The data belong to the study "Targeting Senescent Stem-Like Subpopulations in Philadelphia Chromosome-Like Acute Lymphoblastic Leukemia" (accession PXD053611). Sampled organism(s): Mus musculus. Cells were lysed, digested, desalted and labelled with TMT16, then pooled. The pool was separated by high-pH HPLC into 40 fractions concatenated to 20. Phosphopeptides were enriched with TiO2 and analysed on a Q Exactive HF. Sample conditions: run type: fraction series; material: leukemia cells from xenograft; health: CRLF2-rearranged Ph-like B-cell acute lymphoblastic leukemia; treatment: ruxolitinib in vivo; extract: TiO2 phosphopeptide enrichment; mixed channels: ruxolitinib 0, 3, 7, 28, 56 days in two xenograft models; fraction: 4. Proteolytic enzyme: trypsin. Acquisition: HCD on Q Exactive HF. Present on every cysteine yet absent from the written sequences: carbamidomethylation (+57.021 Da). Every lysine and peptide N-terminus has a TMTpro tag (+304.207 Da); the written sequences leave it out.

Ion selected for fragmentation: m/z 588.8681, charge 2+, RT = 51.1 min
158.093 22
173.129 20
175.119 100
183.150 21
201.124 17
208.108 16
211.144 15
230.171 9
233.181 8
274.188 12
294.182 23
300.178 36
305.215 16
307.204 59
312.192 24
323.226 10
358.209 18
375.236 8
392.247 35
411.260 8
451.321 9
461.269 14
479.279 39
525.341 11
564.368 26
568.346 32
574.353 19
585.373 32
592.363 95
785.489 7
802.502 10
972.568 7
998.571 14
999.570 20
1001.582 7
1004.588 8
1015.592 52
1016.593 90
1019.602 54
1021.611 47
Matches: {"SSIPITVR": "high, 99%"}
Molecular formula: C46[13C]7H94N12[15N]2O15
Calculated mass: 1175.7199 Da
Mass error: +1.5 ppm
Share of listed intensity explained: 57%
Cleavages seen: 6 of 7
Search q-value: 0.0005
Source protein: DNA replication licensing factor MCM5 (Mcm5, P49718)
Species: Mus musculus
Assigned peaks:
158.093 22 y1-NH3
173.129 20 internal-SI-CO
175.119 100 y1
183.150 21 internal-IP-CO
201.124 17 internal-SI
208.108 16 unknown
211.144 15 internal-IP
230.171 9 unknown
233.181 8 unknown
274.188 12 y2
294.182 23 internal-PIT-H2O
300.178 36 unknown
305.215 16 intact tag
307.204 59 unknown
312.192 24 internal-PIT
323.226 10 unknown
358.209 18 y3-NH3
375.236 8 y3
392.247 35 b1
411.260 8 internal-SIPI
451.321 9 unknown
461.269 14 b2-H2O
479.279 39 b2
525.341 11 unknown
564.368 26 a3
568.346 32 y5-NH3
574.353 19 b3-H2O
585.373 32 y5
592.363 95 b3
785.489 7 y7
802.502 10 b5
972.568 7 unknown
998.571 14 unknown
999.570 20 unknown
1001.582 7 unknown
1004.588 8 unknown
1015.592 52 unknown
1016.593 90 unknown
1019.602 54 unknown
1021.611 47 unknown